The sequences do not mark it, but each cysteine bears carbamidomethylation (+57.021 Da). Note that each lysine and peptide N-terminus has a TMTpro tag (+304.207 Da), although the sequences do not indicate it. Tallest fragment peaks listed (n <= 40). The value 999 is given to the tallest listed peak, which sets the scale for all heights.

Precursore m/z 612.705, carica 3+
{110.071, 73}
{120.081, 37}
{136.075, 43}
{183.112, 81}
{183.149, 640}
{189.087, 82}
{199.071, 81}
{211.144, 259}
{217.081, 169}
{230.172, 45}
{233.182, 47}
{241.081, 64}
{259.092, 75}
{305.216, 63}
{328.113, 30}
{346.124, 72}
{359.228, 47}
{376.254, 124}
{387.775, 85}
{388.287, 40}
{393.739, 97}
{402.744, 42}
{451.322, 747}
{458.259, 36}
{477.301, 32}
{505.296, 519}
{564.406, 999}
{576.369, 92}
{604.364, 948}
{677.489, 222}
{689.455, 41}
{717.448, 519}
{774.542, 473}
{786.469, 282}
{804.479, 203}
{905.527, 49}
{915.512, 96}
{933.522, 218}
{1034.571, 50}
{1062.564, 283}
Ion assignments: 183.149 PI-CO internal, 189.087 SE-CO internal, 199.071 SE-H2O internal, 211.144 PI internal, 217.081 SE internal, 241.081 EE-H2O internal, 259.092 EE internal, 305.216 intact tag, 328.113 SEE-H2O internal, 346.124 SEE internal, 376.254 b1, 387.775 y4++, 451.322 y1, 477.301 a2, 505.296 b2, 564.406 y2, 576.369 a3, 604.364 b3, 677.489 y3, 689.455 a4, 717.448 b4, 774.542 y4, 786.469 b5-H2O, 804.479 b5, 905.527 a6, 915.512 b6-H2O, 933.522 b6, 1034.571 a7, 1062.564 b7
Proposed sequence: AEVLSEEPILK
Confidence in the match: very high
Mods: only the fixed ones
Matched intensity: 93%
Bond coverage: 10 of 10
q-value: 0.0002
Source protein: eIF5-mimic protein 2 (BZW1, Q7L1Q6)
Residues: 369-379
Organism: Homo sapiens
Precursor neutral mass: 1835.093 Da
Order not fixed by the main ion series: none

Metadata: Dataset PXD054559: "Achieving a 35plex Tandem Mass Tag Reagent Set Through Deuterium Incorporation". Sample organism: Homo sapiens. Experimental condition: material: cells. Protease: trypsin. Fragmentation type: HCD.